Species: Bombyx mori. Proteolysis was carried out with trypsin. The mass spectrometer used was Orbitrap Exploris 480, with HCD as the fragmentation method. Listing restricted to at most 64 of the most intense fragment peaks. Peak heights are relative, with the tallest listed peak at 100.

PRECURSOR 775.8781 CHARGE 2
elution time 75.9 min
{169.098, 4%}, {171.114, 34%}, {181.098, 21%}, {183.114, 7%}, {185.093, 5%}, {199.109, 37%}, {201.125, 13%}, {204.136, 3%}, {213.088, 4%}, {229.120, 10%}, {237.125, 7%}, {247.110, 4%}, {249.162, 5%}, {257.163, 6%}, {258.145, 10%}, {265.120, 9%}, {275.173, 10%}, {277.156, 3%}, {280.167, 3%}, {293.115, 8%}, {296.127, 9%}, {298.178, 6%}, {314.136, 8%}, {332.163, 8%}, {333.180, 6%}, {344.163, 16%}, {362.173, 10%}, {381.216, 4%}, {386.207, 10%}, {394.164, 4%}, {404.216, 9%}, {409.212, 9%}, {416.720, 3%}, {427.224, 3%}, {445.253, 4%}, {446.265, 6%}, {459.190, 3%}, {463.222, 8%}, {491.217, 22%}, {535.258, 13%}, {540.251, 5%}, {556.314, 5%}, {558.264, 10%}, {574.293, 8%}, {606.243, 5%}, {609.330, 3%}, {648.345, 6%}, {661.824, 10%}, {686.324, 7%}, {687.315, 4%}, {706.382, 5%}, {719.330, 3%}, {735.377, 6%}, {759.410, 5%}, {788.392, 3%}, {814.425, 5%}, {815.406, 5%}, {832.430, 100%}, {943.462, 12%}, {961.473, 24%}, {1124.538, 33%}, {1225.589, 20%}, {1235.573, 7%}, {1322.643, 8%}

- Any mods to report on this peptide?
  No modification to report.

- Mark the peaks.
  y2 +QK = 275.173, y3 +E = 404.216, y4 +M = 535.258, y5 +L = 648.345, y6 +S = 735.377, y7 +P = 832.430, y7^2 = 416.720, y8 +E = 961.473, y9 +Y = 1124.538, y10 +T = 1225.589, y11 +P = 1322.643, y11^2 = 661.824, b2 +ID = 229.120, b4 +PT = 427.224, b6 +YE = 719.330, y2-H2O = 257.163, y2-NH3 = 258.145, y3-H2O = 386.207, y7-H2O = 814.425, y7-NH3 = 815.406, y8-H2O = 943.462, b4-H2O = 409.212, a2 = 201.125, a3 = 298.178, int PT-CO = 171.114, int PT-H2O = 181.098, int PS = 185.093, int PT = 199.109, int DP = 213.088, int TY-CO = 237.125, int TY-H2O = 247.110, int TY = 265.120, int YE = 293.115, int DPT-H2O = 296.127, int DPT = 314.136, int PTY-H2O = 344.163, int PTY = 362.173, int TYE = 394.164, int PTYE = 491.217, int PSLME = 558.264, int PSLMEQ = 686.324

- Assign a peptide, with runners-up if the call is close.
  IDPTYEPSLMEQK
Match confidence: confident
Other contenders: none close

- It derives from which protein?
  Bifunctional purine biosynthesis protein ATIC (A0A8R2HNV9), residues 365 to 377.